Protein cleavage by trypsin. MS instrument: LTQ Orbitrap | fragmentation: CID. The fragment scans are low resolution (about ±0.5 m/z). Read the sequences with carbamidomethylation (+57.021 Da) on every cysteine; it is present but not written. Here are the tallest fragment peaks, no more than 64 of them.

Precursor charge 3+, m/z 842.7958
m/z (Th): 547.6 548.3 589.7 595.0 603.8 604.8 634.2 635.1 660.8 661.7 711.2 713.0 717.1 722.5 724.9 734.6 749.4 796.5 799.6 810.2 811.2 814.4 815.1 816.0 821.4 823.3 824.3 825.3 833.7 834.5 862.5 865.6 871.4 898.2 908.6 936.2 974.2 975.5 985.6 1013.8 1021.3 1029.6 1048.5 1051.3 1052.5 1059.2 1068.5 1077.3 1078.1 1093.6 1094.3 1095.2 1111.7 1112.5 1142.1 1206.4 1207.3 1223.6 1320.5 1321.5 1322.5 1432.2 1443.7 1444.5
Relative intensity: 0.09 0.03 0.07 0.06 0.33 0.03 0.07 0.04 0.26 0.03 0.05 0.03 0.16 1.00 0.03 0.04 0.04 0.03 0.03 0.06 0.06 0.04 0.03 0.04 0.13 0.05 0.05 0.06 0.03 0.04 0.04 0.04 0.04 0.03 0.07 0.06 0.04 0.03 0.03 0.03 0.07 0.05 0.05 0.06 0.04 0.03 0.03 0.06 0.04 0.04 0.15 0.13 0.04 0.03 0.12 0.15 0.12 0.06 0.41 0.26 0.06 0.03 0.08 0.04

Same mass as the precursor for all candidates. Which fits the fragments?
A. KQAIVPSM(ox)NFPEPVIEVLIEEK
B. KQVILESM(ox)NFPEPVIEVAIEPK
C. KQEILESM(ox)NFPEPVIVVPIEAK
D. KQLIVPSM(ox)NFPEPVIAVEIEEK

Which one? B, KQVILESM(ox)NFPEPVIEVAIEPK. Per candidate, the matched b and y ions number 4 for A, 21 for B, 3 for C and 2 for D.

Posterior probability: 99%
Assignments: y10++ at 547.6; b10++ at 603.8; y12++ at 660.8; b6 at 711.2; b12++ at 717.1; b15++ at 871.4; b9 at 1059.2; y10 at 1094.3; b20++ at 1142.1; b10 at 1206.4; b10 13C at 1207.3; y11 at 1223.6; y12 at 1320.5; y12 13C at 1321.5